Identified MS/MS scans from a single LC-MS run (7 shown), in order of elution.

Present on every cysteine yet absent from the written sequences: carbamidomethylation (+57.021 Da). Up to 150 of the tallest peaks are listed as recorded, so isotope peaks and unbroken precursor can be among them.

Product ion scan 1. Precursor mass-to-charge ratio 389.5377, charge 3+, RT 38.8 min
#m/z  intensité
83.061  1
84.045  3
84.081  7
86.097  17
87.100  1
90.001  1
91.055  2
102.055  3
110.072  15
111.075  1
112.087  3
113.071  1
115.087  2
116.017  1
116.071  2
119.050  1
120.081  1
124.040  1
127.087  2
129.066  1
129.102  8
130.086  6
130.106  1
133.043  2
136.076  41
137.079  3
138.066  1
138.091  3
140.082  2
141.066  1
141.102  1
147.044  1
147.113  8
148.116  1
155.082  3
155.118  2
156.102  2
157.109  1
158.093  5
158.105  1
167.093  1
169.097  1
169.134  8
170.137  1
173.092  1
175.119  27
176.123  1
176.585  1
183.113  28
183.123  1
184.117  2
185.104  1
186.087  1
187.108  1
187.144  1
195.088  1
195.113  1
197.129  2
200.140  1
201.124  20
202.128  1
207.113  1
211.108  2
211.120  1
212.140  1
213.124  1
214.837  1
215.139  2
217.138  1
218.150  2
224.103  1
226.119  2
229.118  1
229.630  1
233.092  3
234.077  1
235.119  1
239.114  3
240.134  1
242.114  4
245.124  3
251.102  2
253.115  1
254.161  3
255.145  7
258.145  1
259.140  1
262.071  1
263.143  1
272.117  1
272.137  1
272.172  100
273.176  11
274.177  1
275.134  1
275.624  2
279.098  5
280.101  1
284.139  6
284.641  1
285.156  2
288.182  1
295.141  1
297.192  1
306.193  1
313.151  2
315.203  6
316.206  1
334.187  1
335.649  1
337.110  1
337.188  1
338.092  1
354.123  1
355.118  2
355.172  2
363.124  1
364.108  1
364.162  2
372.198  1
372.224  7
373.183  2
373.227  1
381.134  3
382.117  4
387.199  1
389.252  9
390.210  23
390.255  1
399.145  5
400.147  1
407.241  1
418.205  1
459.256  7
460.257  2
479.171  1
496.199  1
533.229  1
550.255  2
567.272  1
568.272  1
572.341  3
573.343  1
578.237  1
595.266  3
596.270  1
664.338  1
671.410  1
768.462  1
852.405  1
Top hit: CTHPVLSGPAK
Probability correct: 0.99
Molecular formula: C50H83N15O15S
Calculated mass: 1165.5914 Da
Protein match: Ribose-phosphate pyrophosphokinase (prs, P65236)
Position in protein: 256-266
Termini: one end was not made by the enzyme
Stretches of unproven order: C1-H3
Peak labels:
- 84.081: immonium K-NH3
- 86.097: immonium L/I
- 87.100: immonium L/I+i
- 110.072: immonium H
- 111.075: immonium H+i
- 129.102: y1-H2O
- 130.086: y1-NH3
- 130.106: y1-H2O+i
- 133.043: a1
- 147.113: y1
- 148.116: y1+i
- 158.105: y3^2
- 200.140: y2-H2O
- 201.124: y2-NH3
- 202.128: y2-NH3+i
- 218.150: y2
- 224.103: int SGP-H2O
- 226.119: int GPA
- 240.134: int LSG-H2O
- 242.114: int SGP
- 258.145: int LSG
- 297.192: y3-H2O
- 313.151: int SGPA
- 315.203: y3
- 316.206: y3+i
- 334.187: int HPV
- 372.224: y4
- 373.227: y4+i
- 381.134: b3-H2O
- 399.145: b3
- 400.147: b3+i
- 459.256: y5
- 460.257: y5+i
- 496.199: b4
- 567.272: a5
- 568.272: a5+i
- 572.341: y6
- 573.343: y6+i
- 595.266: b5
- 596.270: b5+i
- 671.410: y7
- 768.462: y8
- 852.405: b8

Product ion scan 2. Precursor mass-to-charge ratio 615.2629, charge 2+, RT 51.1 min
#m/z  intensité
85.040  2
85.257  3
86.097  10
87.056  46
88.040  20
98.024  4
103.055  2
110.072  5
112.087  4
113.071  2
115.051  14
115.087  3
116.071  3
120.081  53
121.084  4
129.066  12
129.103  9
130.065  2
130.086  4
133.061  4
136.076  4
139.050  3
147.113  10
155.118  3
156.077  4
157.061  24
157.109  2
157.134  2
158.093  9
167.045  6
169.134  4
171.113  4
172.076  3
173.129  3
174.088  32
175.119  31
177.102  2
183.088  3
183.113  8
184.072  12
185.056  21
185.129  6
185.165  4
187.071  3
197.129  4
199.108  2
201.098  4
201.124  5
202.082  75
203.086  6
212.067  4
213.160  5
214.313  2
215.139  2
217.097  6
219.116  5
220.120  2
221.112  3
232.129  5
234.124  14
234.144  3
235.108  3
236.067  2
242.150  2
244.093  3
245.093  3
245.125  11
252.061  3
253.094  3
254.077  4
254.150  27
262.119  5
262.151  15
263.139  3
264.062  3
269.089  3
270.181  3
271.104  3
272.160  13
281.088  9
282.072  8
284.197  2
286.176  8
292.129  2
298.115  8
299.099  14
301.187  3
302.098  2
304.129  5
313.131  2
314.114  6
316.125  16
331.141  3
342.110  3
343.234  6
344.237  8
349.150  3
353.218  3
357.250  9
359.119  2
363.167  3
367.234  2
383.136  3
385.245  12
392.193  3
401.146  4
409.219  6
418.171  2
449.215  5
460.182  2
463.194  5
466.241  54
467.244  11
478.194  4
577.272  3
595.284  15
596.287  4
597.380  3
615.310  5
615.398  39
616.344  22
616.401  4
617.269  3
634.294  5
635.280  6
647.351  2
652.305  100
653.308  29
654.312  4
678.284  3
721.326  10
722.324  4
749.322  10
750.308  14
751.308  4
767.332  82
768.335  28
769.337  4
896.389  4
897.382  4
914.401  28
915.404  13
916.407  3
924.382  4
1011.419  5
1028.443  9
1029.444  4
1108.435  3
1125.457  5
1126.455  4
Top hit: NSNFN(+0.98)GEGFSR
Probability correct: 0.99
Molecular formula: C51H72N16O20
Calculated mass: 1228.5109 Da
Protein match: Probable quinol oxidase subunit 2 (qoxA, Q99V36)
Position in protein: 199-209
Stretches of unproven order: N1-S2
Peak labels:
- 87.056: a1
- 112.087: immonium R-NH3
- 120.081: immonium F
- 121.084: immonium F+i
- 157.109: y1-H2O
- 158.093: y1-NH3
- 174.088: a2
- 175.119: y1
- 184.072: b2-H2O
- 185.056: b2-NH3
- 187.071: int GE
- 202.082: b2
- 203.086: b2+i
- 217.097: int FS-H2O
- 234.124: int NF-CO
- 235.108: int FS
- 244.093: int GEG
- 245.125: y2-NH3
- 262.119: int NF
- 262.151: y2
- 292.129: int GFS
- 298.115: b3-H2O
- 299.099: b3-NH3
- 302.098: int N(+0.98)GE
- 316.125: b3
- 331.141: int SNF-H2O
- 349.150: int SNF
- 359.119: int N(+0.98)GEG
- 392.193: y3-NH3
- 409.219: y3
- 449.215: y4-NH3
- 463.194: b4
- 466.241: y4
- 467.244: y4+i
- 577.272: y5-H2O
- 595.284: y5
- 596.287: y5+i
- 634.294: y6-H2O
- 635.280: y6-NH3
- 652.305: y6
- 653.308: y6+i
- 654.312: y6+2i
- 749.322: y7-H2O
- 750.308: y7-NH3
- 751.308: y7-NH3+i
- 767.332: y7
- 768.335: y7+i
- 769.337: y7+2i
- 896.389: y8-H2O
- 914.401: y8
- 915.404: y8+i
- 916.407: y8+2i
- 1011.419: y9-NH3
- 1028.443: y9
- 1029.444: y9+i

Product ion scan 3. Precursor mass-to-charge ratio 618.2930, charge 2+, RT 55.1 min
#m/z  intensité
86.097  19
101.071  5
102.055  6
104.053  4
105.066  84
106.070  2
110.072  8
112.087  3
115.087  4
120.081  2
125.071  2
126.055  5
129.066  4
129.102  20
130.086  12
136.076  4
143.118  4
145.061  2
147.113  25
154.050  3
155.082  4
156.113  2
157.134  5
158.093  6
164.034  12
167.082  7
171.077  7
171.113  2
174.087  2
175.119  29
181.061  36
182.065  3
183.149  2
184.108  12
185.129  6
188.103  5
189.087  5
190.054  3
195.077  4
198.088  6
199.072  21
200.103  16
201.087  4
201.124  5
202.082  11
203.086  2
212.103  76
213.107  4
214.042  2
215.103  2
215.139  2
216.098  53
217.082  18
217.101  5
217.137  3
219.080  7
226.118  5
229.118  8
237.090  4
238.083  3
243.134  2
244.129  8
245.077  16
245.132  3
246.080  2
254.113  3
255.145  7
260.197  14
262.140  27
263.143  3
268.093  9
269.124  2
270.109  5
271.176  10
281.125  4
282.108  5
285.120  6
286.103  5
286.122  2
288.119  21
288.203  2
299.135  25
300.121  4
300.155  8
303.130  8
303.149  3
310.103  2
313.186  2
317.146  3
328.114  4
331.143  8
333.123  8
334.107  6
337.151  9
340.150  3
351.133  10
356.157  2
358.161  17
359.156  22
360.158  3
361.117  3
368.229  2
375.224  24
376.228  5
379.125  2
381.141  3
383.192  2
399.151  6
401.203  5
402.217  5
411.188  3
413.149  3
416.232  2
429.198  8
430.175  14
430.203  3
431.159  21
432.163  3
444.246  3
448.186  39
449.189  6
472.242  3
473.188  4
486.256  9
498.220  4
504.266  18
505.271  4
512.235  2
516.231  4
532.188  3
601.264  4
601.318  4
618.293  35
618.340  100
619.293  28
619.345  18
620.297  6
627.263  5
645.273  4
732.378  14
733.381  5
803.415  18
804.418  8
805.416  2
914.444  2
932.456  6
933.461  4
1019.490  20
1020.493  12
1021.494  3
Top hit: SQSEALDELDK at M+1
Probability correct: 0.99
Molecular formula: C50H83N13O23
Calculated mass: 1233.5725 Da
Stretches of unproven order: S1-Q2, L6-D7
Peak labels:
- 86.097: immonium L/I
- 101.071: immonium Q
- 102.055: immonium E
- 129.102: y1-H2O
- 130.086: y1-NH3
- 147.113: y1
- 188.103: a2
- 198.088: b2-H2O
- 199.072: b2-NH3
- 216.098: b2
- 217.101: b2+i
- 244.129: y2-H2O
- 245.132: y2-H2O+i
- 262.140: y2
- 263.143: y2+i
- 270.109: int SEA-H2O
- 285.120: b3-H2O
- 286.103: b3-NH3
- 286.122: b3-H2O+i
- 288.119: int SEA
- 300.155: int ALD
- 303.130: b3
- 340.150: int LDE-H2O
- 358.161: int LDE
- 375.224: y3
- 376.228: y3+i
- 401.203: int SEAL
- 429.198: int EALD
- 430.203: int EALD+i
- 473.188: int DELD
- 486.256: y4-H2O
- 504.266: y4
- 505.271: y4+i
- 732.378: y6
- 733.381: y6+i
- 803.415: y7
- 804.418: y7+i
- 805.416: y7+2i
- 914.444: y8-H2O
- 932.456: y8
- 933.461: y8+i
- 1019.490: y9
- 1020.493: y9+i
- 1021.494: y9+2i

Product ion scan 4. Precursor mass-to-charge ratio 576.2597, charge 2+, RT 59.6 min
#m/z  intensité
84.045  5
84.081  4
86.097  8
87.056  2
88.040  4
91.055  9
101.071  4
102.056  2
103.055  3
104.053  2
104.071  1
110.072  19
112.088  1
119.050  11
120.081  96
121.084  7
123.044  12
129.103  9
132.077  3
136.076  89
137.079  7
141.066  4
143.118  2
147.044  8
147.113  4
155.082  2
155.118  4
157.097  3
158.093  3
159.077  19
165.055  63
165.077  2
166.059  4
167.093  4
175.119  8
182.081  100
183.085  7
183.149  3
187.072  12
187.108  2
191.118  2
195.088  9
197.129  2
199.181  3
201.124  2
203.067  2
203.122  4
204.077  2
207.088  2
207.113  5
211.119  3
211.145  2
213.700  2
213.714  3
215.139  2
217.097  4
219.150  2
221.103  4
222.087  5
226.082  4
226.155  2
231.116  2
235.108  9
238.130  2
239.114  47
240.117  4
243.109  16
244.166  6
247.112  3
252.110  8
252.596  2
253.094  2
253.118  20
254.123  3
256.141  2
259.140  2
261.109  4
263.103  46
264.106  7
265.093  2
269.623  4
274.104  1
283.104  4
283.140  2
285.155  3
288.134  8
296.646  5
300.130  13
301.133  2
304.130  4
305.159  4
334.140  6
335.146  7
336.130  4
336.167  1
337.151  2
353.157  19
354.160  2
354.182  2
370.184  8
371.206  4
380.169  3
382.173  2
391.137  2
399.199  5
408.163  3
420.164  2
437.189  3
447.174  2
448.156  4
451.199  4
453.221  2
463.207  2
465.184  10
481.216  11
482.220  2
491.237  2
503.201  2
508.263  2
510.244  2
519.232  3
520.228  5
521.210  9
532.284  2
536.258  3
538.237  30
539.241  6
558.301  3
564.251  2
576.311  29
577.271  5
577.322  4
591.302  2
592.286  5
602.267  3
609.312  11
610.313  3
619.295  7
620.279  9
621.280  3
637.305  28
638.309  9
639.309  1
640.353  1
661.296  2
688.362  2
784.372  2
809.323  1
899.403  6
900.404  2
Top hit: THNQGVFDAY
Probability correct: 0.99
Molecular formula: C51H70N14O17
Calculated mass: 1150.5043 Da
Protein match: Formate acetyltransferase (pflB, Q99WZ7)
Position in protein: 144-153
Termini: one end was not made by the enzyme
Stretches of unproven order: T1-H2
Peak labels:
- 84.045: immonium Q-NH3
- 87.056: immonium N
- 88.040: immonium D
- 101.071: immonium Q
- 110.072: immonium H
- 120.081: immonium F
- 121.084: immonium F+i
- 129.103: int GV-CO
- 136.076: immonium Y
- 137.079: immonium Y+i
- 157.097: int GV
- 159.077: int DA-CO
- 182.081: y1
- 183.085: y1+i
- 187.072: int DA
- 211.119: a2
- 221.103: b2-H2O
- 235.108: y2-H2O
- 239.114: b2
- 240.117: b2+i
- 243.109: int NQ
- 252.110: int HN
- 253.118: y2
- 254.123: y2+i
- 261.109: b5-NH3^2
- 263.103: int FD
- 264.106: int FD+i
- 269.623: b5^2
- 285.155: int QGV
- 300.130: int NQG
- 301.133: int NQG+i
- 334.140: int FDA
- 335.146: b3-H2O
- 336.130: b3-NH3
- 353.157: b3
- 354.160: b3+i
- 380.169: int HNQ
- 399.199: int NQGV
- 437.189: int HNQG
- 453.221: a4
- 463.207: b4-H2O
- 481.216: b4
- 482.220: b4+i
- 510.244: a5
- 520.228: b5-H2O
- 521.210: b5-NH3
- 538.237: b5
- 539.241: b5+i
- 609.312: a6
- 610.313: a6+i
- 619.295: b6-H2O
- 620.279: b6-NH3
- 621.280: b6-NH3+i
- 637.305: b6
- 638.309: b6+i
- 639.309: b6+2i
- 784.372: b7
- 899.403: b8
- 900.404: b8+i

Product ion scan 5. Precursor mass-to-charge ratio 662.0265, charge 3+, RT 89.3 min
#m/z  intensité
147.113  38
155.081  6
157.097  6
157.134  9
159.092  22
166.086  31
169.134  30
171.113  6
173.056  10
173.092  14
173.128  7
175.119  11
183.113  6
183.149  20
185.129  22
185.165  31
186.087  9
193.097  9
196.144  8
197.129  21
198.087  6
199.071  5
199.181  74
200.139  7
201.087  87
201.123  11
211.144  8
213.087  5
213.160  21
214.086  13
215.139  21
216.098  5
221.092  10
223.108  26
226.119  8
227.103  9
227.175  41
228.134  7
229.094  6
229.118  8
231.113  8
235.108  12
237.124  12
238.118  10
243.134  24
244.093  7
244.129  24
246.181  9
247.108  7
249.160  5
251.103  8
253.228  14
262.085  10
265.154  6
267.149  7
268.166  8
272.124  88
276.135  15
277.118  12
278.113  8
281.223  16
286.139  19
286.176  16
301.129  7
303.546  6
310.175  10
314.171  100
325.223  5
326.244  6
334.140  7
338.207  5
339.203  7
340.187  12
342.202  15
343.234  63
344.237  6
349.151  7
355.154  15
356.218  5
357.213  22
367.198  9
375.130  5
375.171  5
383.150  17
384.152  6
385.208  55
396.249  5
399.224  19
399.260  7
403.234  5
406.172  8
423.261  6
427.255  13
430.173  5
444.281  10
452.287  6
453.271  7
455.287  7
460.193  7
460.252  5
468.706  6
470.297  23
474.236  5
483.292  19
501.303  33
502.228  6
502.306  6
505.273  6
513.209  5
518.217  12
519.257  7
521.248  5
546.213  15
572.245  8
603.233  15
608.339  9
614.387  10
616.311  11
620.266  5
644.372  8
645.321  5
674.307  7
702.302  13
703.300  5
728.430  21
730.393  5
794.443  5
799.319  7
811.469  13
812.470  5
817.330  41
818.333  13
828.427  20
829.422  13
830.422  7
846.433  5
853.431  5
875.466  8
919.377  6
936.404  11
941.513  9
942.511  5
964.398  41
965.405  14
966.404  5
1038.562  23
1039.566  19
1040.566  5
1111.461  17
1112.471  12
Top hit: VIIEYNNVPIGYGQIYK at M+1
Probability correct: 0.85
Close rivals: something unlisted, probability 0.15
Molecular formula: C94H143N21O26
Calculated mass: 1982.0513 Da
Stretches of unproven order: V1-I2, Y5-N7, G11-Y12, G13-Q14
Peak labels:
- 147.113: y1
- 185.165: a2
- 213.160: b2
- 310.175: y2
- 326.244: b3
- 423.261: y3
- 455.287: b4
- 608.339: y5
- 828.427: y7
- 829.422: y7+i
- 830.422: y7+2i
- 846.433: b7
- 941.513: y8
- 942.511: y8+i
- 1038.562: y9
- 1039.566: y9+i
- 1040.566: y9+2i

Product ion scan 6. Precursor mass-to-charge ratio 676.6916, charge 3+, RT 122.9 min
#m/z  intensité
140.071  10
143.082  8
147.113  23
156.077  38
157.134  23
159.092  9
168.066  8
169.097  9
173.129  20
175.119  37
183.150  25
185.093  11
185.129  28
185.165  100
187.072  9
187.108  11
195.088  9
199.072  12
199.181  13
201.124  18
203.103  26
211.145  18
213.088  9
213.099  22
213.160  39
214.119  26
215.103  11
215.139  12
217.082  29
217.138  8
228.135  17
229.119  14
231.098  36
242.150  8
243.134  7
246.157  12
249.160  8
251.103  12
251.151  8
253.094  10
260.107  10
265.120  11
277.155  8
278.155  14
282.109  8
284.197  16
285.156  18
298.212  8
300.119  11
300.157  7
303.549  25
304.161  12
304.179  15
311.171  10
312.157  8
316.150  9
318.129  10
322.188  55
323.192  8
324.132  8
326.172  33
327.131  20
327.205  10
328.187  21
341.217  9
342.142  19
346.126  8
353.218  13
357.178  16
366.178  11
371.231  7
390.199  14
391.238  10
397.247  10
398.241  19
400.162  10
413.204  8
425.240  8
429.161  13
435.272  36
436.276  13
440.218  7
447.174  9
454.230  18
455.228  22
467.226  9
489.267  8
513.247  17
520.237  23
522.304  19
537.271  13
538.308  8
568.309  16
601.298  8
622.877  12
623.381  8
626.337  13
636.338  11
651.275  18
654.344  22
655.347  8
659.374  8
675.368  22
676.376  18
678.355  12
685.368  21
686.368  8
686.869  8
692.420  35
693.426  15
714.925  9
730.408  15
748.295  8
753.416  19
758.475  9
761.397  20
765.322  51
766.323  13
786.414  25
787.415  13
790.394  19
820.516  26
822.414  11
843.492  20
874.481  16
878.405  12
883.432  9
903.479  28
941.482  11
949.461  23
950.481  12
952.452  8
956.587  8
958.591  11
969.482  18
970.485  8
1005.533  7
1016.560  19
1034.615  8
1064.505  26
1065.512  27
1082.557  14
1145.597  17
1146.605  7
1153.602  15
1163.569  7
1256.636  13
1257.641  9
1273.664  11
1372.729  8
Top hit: ALHIPNDIMGALDVIIEGH
Probability correct: 0.99
Molecular formula: C90H146N24O27S
Calculated mass: 2027.0510 Da
Protein match: Diacylglycerol kinase (dagK, Q99SY8)
Position in protein: 101-119
Termini: one end was not made by the enzyme
Stretches of unproven order: A1-L2, P5-D7, M9-V14
Peak labels:
- 156.077: y1
- 157.134: a2
- 185.129: b2
- 195.088: y2-H2O
- 213.099: y2
- 304.179: b3-H2O
- 322.188: b3
- 323.192: b3+i
- 324.132: y3-H2O
- 342.142: y3
- 435.272: b4
- 436.276: b4+i
- 455.228: y4
- 568.309: y5
- 761.397: b7
- 874.481: b8

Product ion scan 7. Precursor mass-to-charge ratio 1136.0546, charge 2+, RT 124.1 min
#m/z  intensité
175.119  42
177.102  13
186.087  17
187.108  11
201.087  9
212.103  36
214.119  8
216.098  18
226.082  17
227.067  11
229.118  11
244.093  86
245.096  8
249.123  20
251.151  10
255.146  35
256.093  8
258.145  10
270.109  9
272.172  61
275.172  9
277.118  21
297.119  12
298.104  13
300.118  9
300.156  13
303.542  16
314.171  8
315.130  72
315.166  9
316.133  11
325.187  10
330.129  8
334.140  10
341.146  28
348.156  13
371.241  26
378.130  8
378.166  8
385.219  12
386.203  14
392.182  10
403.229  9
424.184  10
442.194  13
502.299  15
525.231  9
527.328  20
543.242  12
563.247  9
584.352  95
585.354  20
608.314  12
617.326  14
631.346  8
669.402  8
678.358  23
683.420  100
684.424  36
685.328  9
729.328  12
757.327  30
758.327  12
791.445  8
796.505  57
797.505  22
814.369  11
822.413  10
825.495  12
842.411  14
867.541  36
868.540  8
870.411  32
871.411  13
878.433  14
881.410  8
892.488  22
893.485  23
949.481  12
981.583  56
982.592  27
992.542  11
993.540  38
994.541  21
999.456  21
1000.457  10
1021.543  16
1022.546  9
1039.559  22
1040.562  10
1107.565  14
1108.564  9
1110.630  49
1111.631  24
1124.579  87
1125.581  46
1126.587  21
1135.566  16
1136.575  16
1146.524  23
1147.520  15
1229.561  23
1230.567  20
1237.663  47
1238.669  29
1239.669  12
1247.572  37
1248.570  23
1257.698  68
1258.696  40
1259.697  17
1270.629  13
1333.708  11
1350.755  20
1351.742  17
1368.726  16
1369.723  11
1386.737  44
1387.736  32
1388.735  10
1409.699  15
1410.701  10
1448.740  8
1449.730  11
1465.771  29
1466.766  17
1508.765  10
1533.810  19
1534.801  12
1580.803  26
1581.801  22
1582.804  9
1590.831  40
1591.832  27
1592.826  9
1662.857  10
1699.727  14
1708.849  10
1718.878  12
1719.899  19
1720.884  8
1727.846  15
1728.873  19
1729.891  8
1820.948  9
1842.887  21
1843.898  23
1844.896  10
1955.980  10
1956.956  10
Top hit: NEALDFDDLIMTTINLFER at M+1
Probability correct: 0.99
Molecular formula: C100H156N24O34S
Calculated mass: 2269.0936 Da
Protein match: ATP-dependent DNA helicase PcrA (pcrA, P64318)
Position in protein: 183-201
Stretches of unproven order: N1-E2, N15-E18
Peak labels:
- 175.119: y1
- 216.098: a2
- 226.082: b2-H2O
- 227.067: b2-NH3
- 244.093: b2
- 245.096: b2+i
- 297.119: b3-H2O
- 298.104: b3-NH3
- 300.156: int ALD
- 314.171: int EAL
- 315.130: b3
- 316.133: b3+i
- 378.130: int DFD
- 525.231: b5-H2O
- 543.242: b5
- 678.358: y5
- 791.445: y6
- 892.488: y7
- 893.485: y7+i
- 993.540: y8
- 994.541: y8+i
- 1124.579: y9
- 1125.581: y9+i
- 1126.587: y9+2i
- 1146.524: b10
- 1147.520: b10+i
- 1237.663: y10
- 1238.669: y10+i
- 1239.669: y10+2i
- 1333.708: y11-NH3
- 1350.755: y11
- 1448.740: y12-NH3
- 1465.771: y12
- 1466.766: y12+i
- 1580.803: y13
- 1581.801: y13+i
- 1582.804: y13+2i
- 1842.887: y15
- 1843.898: y15+i
- 1844.896: y15+2i
- 1955.980: y16

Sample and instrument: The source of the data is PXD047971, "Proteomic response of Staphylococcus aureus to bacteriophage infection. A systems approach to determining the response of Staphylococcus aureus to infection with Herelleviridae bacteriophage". The sample under study is from Staphylococcus aureus. The study asks how a phage-resistant clinical Staphylococcus aureus strain of sequence type 239 responds to infection with a Herelleviridae phage. Exponential cultures were either infected with phage vB_SauM-515A1 at MOI 10 or left uninfected for 30 min, in three biological replicates, and analysed by proteomics alongside transcriptomics. Conditions of this sample: strain: SA191REV (sequence type 239); material: cells; medium: LB. The protease here was trypsin. MS/MS acquired on Q Exactive HF.